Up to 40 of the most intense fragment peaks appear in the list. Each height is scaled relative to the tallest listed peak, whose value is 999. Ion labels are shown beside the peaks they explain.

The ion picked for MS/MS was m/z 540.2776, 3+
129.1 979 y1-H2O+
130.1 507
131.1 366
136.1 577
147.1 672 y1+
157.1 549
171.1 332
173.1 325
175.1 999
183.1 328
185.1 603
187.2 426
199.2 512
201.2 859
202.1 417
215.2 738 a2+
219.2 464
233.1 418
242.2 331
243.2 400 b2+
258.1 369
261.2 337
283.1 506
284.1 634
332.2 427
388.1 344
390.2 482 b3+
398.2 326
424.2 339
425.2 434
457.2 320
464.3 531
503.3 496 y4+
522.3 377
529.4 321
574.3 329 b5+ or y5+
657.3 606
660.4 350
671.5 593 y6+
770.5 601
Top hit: LEM(ox)IAMENPADLKK
How sure: 0.80
Other possibilities: LEMIAM(ox)ENPADLKK (prob. 0.15)
Measured neutral mass: 1617.811 Da

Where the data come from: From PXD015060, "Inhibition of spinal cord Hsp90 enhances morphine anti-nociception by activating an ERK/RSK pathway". Species sampled: Mus musculus. Sample details: material: spinal cord lysate; extract: SDS-PAGE gel slice, in-gel trypsin digest. Instrument = Orbitrap Fusion Lumos. Low-resolution MS/MS; allow 0.5 m/z on fragment masses.